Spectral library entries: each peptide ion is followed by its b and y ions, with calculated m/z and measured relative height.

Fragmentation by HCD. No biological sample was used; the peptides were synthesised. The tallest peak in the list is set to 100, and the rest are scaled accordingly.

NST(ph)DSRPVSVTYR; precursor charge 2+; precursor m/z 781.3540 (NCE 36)
    175.12, 18 y(1)
    202.08, 2 b(2)
    338.18, 3 y(2)
    411.23, 3 y(7)++
    439.23, 4 y(3)
    489.28, 4 y(8)++
    532.80, 100 y(9)++
    538.30, 3 y(4)
    590.31, 11 y(10)++
    625.33, 5 y(5)
    821.45, 50 y(7)

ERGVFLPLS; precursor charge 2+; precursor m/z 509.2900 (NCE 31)
    106.05, 4 y(1)
    219.13, 2 y(2)
    316.19, 22 y(3)
    351.70, 7 b(6)++
    400.23, 10 b(7)++
    442.24, 2 b(4)
    589.31, 18 b(5)
    675.41, 7 y(6)
    702.39, 100 b(6)
    912.53, 4 b(8)

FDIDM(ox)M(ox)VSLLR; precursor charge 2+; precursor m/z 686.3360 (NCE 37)
    175.12, 60 y(1)
    263.10, 82 b(2)
    288.20, 29 y(2)
    367.72, 2 y(6)++
    401.29, 21 y(3)
    441.23, 4 y(7)++
    488.32, 100 y(4)
    491.21, 6 b(4)
    498.75, 1 y(8)++
    587.39, 64 y(5)
    638.25, 2 b(5)
    734.42, 23 y(6)
    881.46, 9 y(7)
    996.49, 16 y(8)
    1109.57, 2 y(9)
    1224.60, 2 y(10)

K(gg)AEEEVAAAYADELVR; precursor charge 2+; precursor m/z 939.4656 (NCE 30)
    175.12, 11 y(1)
    274.19, 4 y(2)
    314.18, 30 b(2)
    387.27, 8 y(3)
    443.22, 34 b(3)
    516.31, 23 y(4)
    572.27, 14 b(4)
    631.34, 9 y(5)
    701.31, 24 b(5)
    702.38, 19 y(6)
    800.38, 31 b(6)
    865.44, 39 y(7)
    871.42, 19 b(7)
    936.48, 50 y(8)
    942.45, 14 b(8)
    1007.52, 60 y(9)
    1013.49, 9 b(9)
    1078.55, 100 y(10)
    1176.55, 4 b(10)
    1177.62, 46 y(11)
    1306.66, 25 y(12)
    1435.71, 20 y(13)
    1564.75, 25 y(14)
    1635.79, 9 y(15)

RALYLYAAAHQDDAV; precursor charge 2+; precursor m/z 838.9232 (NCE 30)
    341.23, 3 b(3)
    426.24, 3 b(7)++
    504.29, 5 b(4)
    547.24, 8 y(5)
    565.81, 25 b(10)++
    617.38, 9 b(5)
    629.84, 40 b(11)++
    684.29, 22 y(6)
    687.35, 36 b(12)++
    744.87, 100 b(13)++
    755.33, 8 y(7)
    780.38, 56 b(14)++
    826.37, 7 y(8)
    851.48, 16 b(7)
    897.41, 5 y(9)
    922.51, 24 b(8)
    993.55, 53 b(9)
    1060.47, 4 y(10)
    1130.61, 26 b(10)

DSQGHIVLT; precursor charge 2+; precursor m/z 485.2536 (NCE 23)
    120.07, 95 y(1)
    203.07, 7 b(2)
    233.15, 59 y(2)
    331.12, 1 b(3)
    332.22, 2 y(3)
    369.18, 20 b(7)++
    384.22, 3 y(7)++
    425.72, 38 b(8)++
    427.74, 2 y(8)++
    525.21, 5 b(5)
    638.29, 16 b(6)
    639.38, 5 y(6)
    737.36, 100 b(7)
    767.44, 4 y(7)
    850.44, 84 b(8)

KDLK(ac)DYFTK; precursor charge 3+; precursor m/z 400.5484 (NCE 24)
    147.11, 33 y(1)
    198.12, 8 y(3)++
    244.13, 11 b(2)
    248.16, 61 y(2)
    264.16, 15 b(4)++
    279.65, 13 y(4)++
    321.68, 20 b(5)++
    337.16, 2 y(5)++
    357.21, 36 b(3)
    395.23, 100 y(3)
    422.22, 11 y(6)++
    478.76, 2 y(7)++
    527.32, 26 b(4)
    558.29, 51 y(4)
    642.35, 89 b(5)
    673.32, 85 y(5)
    805.41, 16 b(6)

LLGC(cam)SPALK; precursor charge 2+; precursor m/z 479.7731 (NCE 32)
    147.11, 5 y(1)
    227.18, 29 b(2)
    260.20, 8 y(2)
    284.20, 3 b(3)
    331.23, 2 y(3)
    338.18, 3 y(6)++
    423.23, 6 y(8)++
    428.29, 37 y(4)
    515.32, 15 y(5)
    675.35, 8 y(6)
    699.35, 1 b(7)
    732.37, 100 y(7)
    845.45, 19 y(8)